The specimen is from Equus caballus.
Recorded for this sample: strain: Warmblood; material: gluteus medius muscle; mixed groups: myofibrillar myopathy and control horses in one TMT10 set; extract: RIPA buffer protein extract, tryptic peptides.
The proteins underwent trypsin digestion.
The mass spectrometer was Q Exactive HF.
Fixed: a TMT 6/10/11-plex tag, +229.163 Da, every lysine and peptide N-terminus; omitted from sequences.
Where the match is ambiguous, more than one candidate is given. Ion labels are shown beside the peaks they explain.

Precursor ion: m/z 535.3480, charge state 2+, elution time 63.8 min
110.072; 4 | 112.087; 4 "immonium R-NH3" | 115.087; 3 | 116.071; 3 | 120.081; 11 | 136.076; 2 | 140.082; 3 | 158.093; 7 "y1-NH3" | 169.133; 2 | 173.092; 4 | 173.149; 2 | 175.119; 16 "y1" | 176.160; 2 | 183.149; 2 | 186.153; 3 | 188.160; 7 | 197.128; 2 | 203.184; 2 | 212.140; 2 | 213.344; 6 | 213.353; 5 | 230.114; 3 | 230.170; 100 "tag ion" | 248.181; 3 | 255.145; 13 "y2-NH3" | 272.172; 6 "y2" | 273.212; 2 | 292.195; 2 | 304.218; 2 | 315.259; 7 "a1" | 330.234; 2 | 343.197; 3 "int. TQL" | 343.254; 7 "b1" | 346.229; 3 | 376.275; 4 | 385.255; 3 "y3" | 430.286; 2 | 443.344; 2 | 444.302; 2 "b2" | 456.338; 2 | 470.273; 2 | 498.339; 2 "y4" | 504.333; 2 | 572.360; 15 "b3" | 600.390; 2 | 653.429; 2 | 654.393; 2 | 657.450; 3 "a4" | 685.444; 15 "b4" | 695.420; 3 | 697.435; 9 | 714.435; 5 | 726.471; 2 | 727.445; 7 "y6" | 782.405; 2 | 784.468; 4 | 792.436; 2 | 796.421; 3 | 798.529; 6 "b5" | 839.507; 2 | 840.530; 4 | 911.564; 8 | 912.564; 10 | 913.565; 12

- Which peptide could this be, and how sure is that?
  1) ITQLLPR: 99%